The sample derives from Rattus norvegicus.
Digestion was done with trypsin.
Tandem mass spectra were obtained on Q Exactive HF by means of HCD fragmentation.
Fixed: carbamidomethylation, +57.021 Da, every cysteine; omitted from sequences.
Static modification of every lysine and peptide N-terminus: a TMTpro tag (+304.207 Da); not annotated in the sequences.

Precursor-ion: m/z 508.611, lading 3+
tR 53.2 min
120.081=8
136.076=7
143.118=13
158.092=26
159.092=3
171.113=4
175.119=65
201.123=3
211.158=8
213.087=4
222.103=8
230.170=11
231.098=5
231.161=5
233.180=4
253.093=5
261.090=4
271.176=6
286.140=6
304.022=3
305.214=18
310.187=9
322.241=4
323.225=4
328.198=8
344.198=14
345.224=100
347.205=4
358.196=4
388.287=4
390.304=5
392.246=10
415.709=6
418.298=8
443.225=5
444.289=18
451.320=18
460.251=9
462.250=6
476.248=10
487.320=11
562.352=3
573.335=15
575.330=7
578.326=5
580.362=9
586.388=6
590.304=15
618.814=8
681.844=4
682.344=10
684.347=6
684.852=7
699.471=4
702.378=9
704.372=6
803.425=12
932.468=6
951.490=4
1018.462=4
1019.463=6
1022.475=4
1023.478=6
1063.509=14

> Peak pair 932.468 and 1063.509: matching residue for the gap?
The two peaks differ by 131.041; this matches methionine (M), residue mass 131.040.

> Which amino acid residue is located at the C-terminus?
Arginine, symbol R.

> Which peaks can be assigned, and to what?
y3+ at 345.224 | y1+ at 175.119 | y1-NH3+ at 158.092 | intact tag at 305.214 | b7++ at 590.304 | y5+ at 573.335 | y9+ at 1063.509 | int(GL-CO) at 143.118 | y7+ at 803.425 | b5++ at 476.248 | y6+ at 702.378 | y4+ at 460.251 | b8++ at 618.814 | y3-NH3+ at 328.198 | b2-NH3+ at 575.330 | y8+ at 932.468 | y2-NH3+ at 271.176 | int(LDG) at 286.140 | b3-NH3+ at 704.372 | b1++ at 231.161 | int(ET) at 231.098 | y4-NH3+ at 443.225 | int(GL) at 171.113 | int(ET-H2O) at 213.087 | b5+ at 951.490 | int(ME) at 261.090

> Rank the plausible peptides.
RMETELDGLR (prob. 99%)

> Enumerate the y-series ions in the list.
y1, y3, y4, y5, y6, y7, y8 and y9.

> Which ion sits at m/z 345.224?
Assignment for m/z 345.224: y3+, i.e. the last 3 residues (GLR), charge 1+.

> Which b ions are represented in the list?
b1, b5, b7 and b8.

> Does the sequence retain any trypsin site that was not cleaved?
Count: 1. Location: after R1.